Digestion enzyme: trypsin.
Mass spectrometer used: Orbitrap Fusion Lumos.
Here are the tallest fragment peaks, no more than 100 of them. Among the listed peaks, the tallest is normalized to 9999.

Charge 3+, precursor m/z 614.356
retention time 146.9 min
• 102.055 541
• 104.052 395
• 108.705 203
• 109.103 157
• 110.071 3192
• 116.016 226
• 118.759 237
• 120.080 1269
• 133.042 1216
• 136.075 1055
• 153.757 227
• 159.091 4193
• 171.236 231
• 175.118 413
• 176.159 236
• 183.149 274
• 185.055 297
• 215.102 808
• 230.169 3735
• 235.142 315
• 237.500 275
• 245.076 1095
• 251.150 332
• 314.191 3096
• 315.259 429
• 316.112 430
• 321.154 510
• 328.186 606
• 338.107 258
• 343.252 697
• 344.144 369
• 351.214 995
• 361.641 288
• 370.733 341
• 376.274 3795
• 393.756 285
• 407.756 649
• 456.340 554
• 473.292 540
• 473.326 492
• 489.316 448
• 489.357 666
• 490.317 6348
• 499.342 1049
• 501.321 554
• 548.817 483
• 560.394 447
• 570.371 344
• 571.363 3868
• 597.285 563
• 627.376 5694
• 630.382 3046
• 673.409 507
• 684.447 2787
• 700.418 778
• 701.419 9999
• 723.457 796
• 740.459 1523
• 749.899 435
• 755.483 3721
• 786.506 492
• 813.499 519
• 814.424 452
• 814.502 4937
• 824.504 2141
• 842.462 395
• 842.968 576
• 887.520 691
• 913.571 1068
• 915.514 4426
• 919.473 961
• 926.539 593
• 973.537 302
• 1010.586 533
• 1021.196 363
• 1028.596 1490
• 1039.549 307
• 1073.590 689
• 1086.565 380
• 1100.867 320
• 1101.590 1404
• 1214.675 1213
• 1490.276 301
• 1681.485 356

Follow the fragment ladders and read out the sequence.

Neutral precursor mass: 1840.046 Da, from m/z 614.356 at charge 3+.

From a start of water plus a proton (19.018), the y ions read from the C-terminal end:
y1 376.274: +357.256 = K(+229.16)
y2 490.317: +114.043 = N
y3 627.376: +137.059 = H
y4 740.459: +113.083 = L/I
y5 926.539: +186.080 = W
y6 1086.565: +160.026 = C(+57.02)
From the final y ion to the full peptide (MH+): 754.49 = an unread stretch

Reading the b ions from the N-terminus, with a proton (1.007) as the start:
b1 343.252: +342.245 = L/I with the terminal +229.16
b2 456.340: +113.088 = L/I
b3 571.363: +115.023 = D
b4 684.447: +113.084 = L/I
b5 755.483: +71.036 = A
b6 915.514: +160.031 = C(+57.02)
b7 1101.590: +186.076 = W
b8 1214.675: +113.085 = L/I
Beyond the last b ion, up to the whole peptide (MH+, less water): 608.37 = an unread stretch

(tmt)-LLDIAC(cam)WLHNK(tmt) is the matched peptide, and its calculated mass is 1840.044 Da. The masses do not tell L from I, so that choice is not read from the ladders.

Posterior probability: 99%
Peak annotations:
110.071	Imm-H
133.042	Imm-C(cam)
159.091	Imm-W
230.169	cleaved tag
251.150	internal LH
314.191	y3^2
315.259	a1
343.252	b1
370.733	y4^2
376.274	y1
456.340	b2
473.292	y2-NH3
490.317	y2
571.363	b3
627.376	y3
684.447	b4
740.459	y4
749.899	y10^2
755.483	b5
887.520	a6
915.514	b6
926.539	y5
1073.590	a7
1086.565	y6
1101.590	b7
1214.675	b8